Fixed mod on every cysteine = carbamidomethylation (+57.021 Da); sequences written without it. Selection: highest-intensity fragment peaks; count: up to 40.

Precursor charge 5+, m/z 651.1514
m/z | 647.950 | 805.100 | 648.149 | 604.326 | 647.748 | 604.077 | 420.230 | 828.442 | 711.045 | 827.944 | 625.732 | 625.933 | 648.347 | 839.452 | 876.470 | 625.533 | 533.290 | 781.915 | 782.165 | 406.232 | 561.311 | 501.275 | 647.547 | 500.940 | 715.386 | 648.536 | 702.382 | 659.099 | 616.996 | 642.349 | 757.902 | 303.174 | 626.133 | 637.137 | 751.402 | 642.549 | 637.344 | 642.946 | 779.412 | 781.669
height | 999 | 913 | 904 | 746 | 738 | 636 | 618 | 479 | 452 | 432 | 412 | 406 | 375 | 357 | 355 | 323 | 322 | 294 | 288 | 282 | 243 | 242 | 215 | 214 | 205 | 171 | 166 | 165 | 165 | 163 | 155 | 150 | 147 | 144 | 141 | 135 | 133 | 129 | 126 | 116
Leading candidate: KPQGPPPHPGKPQGPPPQEGNKPQRPPPPGR
How sure: 0.90
Modifications: none | Formula: C145H227N47O39 | Theoretical neutral mass: 3250.7224 Da | Precursor error: -0.6 ppm | Intensity explained: 73% | Protein: Basic salivary proline-rich protein 3 (PRB3, Q04118) | Location: 277-307 | Organism: Homo sapiens | Order taken from the database: P2-P6, P7-H8, P9-K11, P12-G14, E19-R31
Identified fragments:
y13++: 715.386
y14++: 779.412
y15++: 827.944
y16++: 876.470
y17+++: 616.996
y20+++: 711.045
y23+++: 805.100
y30^5: 625.533
b6++: 303.174
b8: 839.452
b8++: 420.230
b11++: 561.311
b15+++: 500.940
b16+++: 533.290
y12-NH3++: 642.349
prec-H2O^5: 647.547
prec-NH3^5: 647.748
b15+++ isotope: 501.275
y30^5 isotope: 625.732
y30^5 2nd isotope: 625.933
y30^5 3rd isotope: 626.133
prec-NH3^5 isotope: 647.950
prec-NH3^5 2nd isotope: 648.149
prec-NH3^5 3rd isotope: 648.347
y15++ isotope: 828.442

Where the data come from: Organism of origin: Homo sapiens. How were the ions fragmented? By HCD.